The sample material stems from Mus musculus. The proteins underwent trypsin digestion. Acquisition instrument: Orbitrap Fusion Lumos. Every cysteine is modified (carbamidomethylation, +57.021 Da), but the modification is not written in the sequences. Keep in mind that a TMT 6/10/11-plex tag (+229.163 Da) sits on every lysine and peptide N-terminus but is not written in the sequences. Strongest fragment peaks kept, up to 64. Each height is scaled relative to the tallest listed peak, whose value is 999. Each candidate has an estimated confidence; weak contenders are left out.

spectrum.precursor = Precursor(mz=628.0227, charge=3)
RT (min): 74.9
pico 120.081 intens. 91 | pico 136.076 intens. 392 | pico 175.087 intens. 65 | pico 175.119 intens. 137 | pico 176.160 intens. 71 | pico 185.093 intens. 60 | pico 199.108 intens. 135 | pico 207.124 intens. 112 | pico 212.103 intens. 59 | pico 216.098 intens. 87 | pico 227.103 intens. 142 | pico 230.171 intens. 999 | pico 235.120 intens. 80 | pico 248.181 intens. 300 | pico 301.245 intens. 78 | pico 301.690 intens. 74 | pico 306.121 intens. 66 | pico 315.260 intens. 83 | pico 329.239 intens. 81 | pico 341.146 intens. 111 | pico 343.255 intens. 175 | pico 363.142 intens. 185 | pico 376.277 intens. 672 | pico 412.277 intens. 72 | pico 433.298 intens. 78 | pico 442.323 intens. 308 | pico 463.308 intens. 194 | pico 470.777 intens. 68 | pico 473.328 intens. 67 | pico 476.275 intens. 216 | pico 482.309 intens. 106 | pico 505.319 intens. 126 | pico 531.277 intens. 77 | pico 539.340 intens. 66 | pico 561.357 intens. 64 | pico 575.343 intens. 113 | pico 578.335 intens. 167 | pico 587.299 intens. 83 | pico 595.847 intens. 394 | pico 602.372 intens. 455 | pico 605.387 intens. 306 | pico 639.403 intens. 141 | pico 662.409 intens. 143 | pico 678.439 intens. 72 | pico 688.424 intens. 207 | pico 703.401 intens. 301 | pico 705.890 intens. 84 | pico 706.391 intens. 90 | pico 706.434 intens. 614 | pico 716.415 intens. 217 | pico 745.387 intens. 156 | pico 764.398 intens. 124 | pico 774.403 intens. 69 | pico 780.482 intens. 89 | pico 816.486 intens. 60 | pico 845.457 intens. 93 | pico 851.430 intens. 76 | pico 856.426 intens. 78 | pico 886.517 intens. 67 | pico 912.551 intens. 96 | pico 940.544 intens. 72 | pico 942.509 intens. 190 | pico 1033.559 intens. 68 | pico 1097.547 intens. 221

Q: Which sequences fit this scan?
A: LVYTPHPENPEK (confidence 0.99)

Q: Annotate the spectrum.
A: 136.076 (Imm-Y); 199.108 (int. TP); 207.124 (int. PH-CO); 212.103 (int. NP); 227.103 (int. PE); 230.171 (cleaved tag); 235.120 (int. PH); 301.690 (y3(2+)); 315.260 (a1); 341.146 (int. PEN); 343.255 (b1); 376.277 (y1); 442.323 (b2); 470.777 (b6(2+)); 505.319 (y2); 531.277 (y7-H2O(2+)); 602.372 (y3); 605.387 (b3); 678.439 (a4); 688.424 (b4-H2O); 706.434 (b4); 716.415 (y4); 745.387 (b11-NH3(2+)); 845.457 (y5); 912.551 (a6); 940.544 (b6); 942.509 (y6)

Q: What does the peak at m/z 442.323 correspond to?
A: The peak at m/z 442.323 is assigned to b2, which represents the first 2 residues (LV), charge 1+.

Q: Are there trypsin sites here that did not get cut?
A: Missed sites: 0.

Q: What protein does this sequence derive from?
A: PRELI domain containing protein 3A (Prelid3a, Q8VE85), residues 110 to 121.

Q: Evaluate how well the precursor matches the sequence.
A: Theoretical m/z 628.0207; mass error +3.2 ppm.